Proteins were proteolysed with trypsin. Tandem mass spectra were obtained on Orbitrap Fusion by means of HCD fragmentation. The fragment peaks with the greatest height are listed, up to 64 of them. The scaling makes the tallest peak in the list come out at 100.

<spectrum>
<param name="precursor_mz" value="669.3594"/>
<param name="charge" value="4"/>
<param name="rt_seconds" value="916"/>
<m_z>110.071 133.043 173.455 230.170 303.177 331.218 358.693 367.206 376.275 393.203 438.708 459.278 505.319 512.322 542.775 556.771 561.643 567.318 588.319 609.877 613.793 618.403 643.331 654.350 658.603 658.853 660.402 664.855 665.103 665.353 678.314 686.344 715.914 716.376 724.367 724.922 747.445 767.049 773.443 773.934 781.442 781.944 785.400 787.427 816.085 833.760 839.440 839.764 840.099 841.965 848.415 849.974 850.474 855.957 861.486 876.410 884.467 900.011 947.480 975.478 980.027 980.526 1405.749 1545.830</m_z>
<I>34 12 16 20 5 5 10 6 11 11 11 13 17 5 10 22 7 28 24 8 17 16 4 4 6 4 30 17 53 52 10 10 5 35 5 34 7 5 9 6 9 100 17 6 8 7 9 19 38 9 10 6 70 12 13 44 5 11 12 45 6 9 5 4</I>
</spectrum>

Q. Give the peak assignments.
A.
mz,ion
376.275,y(1) +K[TMT6plex]
505.319,y(2) +E
618.403,y(3) +L
747.445,y(4) +E
861.486,y(5) +N
609.877,y(6)(2+) +K[TMT6plex]
660.402,y(7)(2+) +T
724.922,y(8)(2+) +E
781.944,y(9)(2+) +N
850.474,y(10)(2+) +H
567.318,y(10)(3+)
900.011,y(11)(2+) +V
980.027,y(12)(2+) +C[Carbamidomethyl]
331.218,b(1) +[TMT6plex]-T
459.278,b(2) +Q
588.319,b(3) +E
716.376,b(4) +Q
876.410,b(5) +C[Carbamidomethyl]
975.478,b(6) +V
556.771,b(7)(2+) +H
613.793,b(8)(2+) +N
678.314,b(9)(2+) +E
643.331,b(12)(3+) +TK[TMT6plex]N
686.344,b(13)(3+) +E
767.049,b(15)(3+) +LE
715.914,y(8)-18(2+)
841.965,y(10)-17(2+)
848.415,a(5)
947.480,a(6)
664.855,p-18(4+)
665.103,p-17(4+)
110.071,imm H
133.043,imm C(cam)
230.170,whole tag
665.353,p-17(4+)+i
980.526,y(12)(2+)+i

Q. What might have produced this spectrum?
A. {"[TMT6plex]-TQEQC[Carbamidomethyl]VHNETK[TMT6plex]NELEK[TMT6plex]": "99%"}

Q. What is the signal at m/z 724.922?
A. You are looking at y(8)(2+) at m/z 724.922, which corresponds to the last 8 residues (ETKNELEK), charge 2+.

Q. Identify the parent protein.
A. Dynamin-like GTPase OPA1, mitochondrial (OPA1, O60313), residues 782 to 797.